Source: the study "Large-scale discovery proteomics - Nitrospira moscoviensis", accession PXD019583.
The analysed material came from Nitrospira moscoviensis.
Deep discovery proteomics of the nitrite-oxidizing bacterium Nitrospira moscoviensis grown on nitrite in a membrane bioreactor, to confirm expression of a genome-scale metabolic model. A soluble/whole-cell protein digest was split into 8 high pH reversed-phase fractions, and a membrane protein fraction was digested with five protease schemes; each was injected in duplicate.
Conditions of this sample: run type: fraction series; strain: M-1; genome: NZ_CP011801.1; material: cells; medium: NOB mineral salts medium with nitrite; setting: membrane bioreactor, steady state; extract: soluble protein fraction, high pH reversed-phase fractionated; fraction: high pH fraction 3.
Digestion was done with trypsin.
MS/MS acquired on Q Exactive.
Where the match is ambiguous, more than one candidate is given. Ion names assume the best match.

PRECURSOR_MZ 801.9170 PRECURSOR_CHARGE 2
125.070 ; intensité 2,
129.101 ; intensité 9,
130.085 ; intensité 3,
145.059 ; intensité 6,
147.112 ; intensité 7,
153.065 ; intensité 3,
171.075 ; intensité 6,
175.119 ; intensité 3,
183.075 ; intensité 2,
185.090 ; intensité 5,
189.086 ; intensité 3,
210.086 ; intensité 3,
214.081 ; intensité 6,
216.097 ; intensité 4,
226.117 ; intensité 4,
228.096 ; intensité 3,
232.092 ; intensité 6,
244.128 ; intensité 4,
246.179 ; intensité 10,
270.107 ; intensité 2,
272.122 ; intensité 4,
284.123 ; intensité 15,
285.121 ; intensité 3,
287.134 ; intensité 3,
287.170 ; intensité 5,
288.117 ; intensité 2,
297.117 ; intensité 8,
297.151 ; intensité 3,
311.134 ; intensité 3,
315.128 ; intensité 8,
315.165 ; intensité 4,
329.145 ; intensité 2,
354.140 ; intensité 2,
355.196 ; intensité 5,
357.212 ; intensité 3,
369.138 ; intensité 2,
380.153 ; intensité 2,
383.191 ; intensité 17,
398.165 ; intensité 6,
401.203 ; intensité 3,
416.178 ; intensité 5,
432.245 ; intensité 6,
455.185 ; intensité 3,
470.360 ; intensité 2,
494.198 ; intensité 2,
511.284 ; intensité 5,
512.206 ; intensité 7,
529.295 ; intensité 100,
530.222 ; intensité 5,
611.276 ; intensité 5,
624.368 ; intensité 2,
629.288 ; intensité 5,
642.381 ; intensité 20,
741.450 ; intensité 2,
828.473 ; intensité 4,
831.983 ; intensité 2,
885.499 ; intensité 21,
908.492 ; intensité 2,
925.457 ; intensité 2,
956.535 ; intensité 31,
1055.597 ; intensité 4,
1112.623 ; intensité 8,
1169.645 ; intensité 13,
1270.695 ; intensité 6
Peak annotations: y_1 +K (147.112); y_2 +V (246.179); y_4 +GE (432.245); y_5 +P (529.295); y_6 +L (642.381); y_7 +V (741.450); y_8 +S (828.473); y_9 +G (885.499); y_10 +A (956.535); y_11 +V (1055.597); y_12 +G (1112.623); y_13 +G (1169.645); y_14 +T (1270.695); b_2 +SG (145.059); b_3 +S (232.092); y_1-H2O (129.101); y_1-NH3 (130.085); y_3-H2O (357.212); y_5-H2O (511.284); y_6-H2O (624.368); b_3-H2O (214.081); b_4-H2O (315.128); b_5-H2O (416.178); b_7-H2O (530.222); b_8-H2O (629.288); internal-ST-H2O (171.075); internal-ST (189.086); internal-TGG (216.097); internal-GSV-H2O (226.117); internal-GSV (244.128); internal-PGE (284.123); internal-TGGV (315.165); internal-PGEV (383.191)
Sequence: SGSTTGGVAGSVLPGEVK
Estimated probability: 99%
Alternatives: nothing close
Modifications: none
Theoretical neutral mass: 1601.8261 Da
Precursor error: -4.1 ppm
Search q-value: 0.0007
Protein match: Uncharacterized protein (NITMOv2_1768, A0A0K2GB67)
Observed mass: 1601.819 Da
Order not fixed by the main ion series: S1-G2, G15-E16